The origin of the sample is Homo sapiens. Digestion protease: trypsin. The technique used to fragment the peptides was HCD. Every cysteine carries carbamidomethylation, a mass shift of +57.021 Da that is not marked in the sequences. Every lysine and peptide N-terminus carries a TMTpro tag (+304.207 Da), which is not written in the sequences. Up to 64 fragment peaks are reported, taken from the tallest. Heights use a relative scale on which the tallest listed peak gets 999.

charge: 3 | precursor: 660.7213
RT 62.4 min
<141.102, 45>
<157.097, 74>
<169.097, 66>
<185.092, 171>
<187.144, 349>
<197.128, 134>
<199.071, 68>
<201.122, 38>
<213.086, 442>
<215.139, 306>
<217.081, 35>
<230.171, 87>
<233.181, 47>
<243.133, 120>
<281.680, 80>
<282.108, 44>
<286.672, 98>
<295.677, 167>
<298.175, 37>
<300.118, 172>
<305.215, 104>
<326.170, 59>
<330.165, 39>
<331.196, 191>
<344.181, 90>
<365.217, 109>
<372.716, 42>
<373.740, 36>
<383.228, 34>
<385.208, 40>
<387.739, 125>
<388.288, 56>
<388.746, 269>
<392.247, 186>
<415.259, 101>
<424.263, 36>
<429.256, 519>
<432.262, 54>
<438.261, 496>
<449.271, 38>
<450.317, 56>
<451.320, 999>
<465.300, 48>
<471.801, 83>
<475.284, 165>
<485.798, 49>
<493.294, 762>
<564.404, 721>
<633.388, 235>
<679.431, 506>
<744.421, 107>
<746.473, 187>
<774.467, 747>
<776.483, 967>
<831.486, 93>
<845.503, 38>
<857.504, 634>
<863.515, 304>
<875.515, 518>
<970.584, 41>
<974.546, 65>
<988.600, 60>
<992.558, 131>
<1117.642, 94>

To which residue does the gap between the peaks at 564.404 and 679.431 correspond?
Taking the difference yields 115.027, in agreement with aspartate (D), residue mass 115.027.

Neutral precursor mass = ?
In daltons, 1979.142, from (m/z − 1.00728) × 3.

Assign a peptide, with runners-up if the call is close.
STPAITLESPDIK [0.99]

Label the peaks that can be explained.
141.102 [int PA-CO], 157.097 [int SP-CO], 169.097 [int PA], 185.092 [int SP], 187.144 [int IT-CO], 197.128 [int IT-H2O], 199.071 [int ES-H2O], 213.086 [int PD], 215.139 [int IT], 217.081 [int ES], 243.133 [int LE], 282.108 [int SPD-H2O], 300.118 [int SPD], 305.215 [intact tag], 326.170 [int PDI], 330.165 [int LES], 344.181 [int TLE], 383.228 [int TPAI], 388.746 [y4²⁺], 392.247 [b1], 432.262 [y5²⁺], 451.320 [y1], 465.300 [a2], 475.284 [b2-H2O], 493.294 [b2], 564.404 [y2], 679.431 [y3], 746.473 [a5], 774.467 [b5], 776.483 [y4], 845.503 [y5-H2O], 857.504 [b6-H2O], 863.515 [y5], 875.515 [b6], 970.584 [b7-H2O], 974.546 [y6-H2O], 988.600 [b7], 992.558 [y6], 1117.642 [b8]

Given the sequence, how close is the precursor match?
Calculated m/z: 660.7218; error: -0.8 ppm.

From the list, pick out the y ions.
y1, y2, y3, y4, y5 and y6.

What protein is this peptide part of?
NADH-cytochrome b5 reductase 3 (CYB5R3, P00387), residues 30 to 42.